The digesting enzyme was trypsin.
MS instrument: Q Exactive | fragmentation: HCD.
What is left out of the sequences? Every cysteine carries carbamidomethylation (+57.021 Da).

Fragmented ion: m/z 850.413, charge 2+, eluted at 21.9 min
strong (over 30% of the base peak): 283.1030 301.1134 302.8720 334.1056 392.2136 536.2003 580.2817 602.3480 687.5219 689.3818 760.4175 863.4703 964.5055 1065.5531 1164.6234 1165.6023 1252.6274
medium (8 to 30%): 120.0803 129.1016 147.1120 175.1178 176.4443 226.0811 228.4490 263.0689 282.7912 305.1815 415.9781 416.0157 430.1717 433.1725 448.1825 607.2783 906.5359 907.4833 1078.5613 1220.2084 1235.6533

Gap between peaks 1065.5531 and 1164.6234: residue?
Observed 99.0703, residue mass 99.0684, matched to valine (V).

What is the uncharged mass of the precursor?
It is 1698.811 Da, since (m/z − 1.00728) × 2 gives that value.

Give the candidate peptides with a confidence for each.
TTDM(ox)AVTGFASPLSTGK
Confidence in the match: almost certain

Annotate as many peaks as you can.
ion	m/z
immonium F	120.0803
y1-H2O	129.1016
y1	147.1120
internal DM(ox)	263.0689
y3	305.1815
internal DM(ox)A	334.1056
y4	392.2136
internal DM(ox)AV	433.1725
b5	536.2003
y6	602.3480
y7	689.3818
y8	760.4175
y9	907.4833
y10	964.5055
y11	1065.5531
y12	1164.6234
y13	1235.6533

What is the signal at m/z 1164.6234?
m/z 1164.6234 is y12: the last 12 residues (VTGFASPLSTGK), charge 1+.

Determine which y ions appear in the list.
y1, y3, y4, y6, y7, y8, y9, y10, y11, y12 and y13.